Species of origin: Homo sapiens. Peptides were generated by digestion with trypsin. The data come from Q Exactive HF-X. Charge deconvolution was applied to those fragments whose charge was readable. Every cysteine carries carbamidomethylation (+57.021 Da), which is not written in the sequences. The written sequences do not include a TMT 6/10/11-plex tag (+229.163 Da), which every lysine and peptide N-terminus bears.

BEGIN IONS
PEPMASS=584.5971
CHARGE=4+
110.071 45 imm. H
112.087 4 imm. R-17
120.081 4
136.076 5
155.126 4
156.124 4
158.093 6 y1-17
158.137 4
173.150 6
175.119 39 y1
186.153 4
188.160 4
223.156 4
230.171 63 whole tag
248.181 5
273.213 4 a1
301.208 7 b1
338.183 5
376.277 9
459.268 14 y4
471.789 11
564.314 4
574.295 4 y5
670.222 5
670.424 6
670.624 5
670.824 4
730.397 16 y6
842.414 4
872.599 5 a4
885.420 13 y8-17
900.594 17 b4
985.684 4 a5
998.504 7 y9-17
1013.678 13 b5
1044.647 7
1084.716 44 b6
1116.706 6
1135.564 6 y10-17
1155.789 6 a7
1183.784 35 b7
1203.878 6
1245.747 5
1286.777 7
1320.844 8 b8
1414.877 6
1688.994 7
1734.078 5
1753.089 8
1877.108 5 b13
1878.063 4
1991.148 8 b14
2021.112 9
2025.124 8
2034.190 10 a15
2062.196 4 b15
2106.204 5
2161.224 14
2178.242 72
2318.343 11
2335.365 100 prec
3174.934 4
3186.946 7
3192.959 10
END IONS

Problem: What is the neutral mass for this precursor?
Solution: Evaluating 4 × (m/z − 1.00728) gives 2334.359 Da.

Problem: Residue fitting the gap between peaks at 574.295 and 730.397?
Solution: A gap of 156.102 fits arginine (R), residue mass 156.101.

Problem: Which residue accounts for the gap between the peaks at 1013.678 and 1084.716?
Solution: The gap equals 71.038 and corresponds to alanine (A), which has a residue mass of 71.037.

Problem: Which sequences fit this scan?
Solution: {"ALKEIAVHIGDRDNAVR": 0.99}

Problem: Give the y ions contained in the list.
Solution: y1, y4, y5 and y6.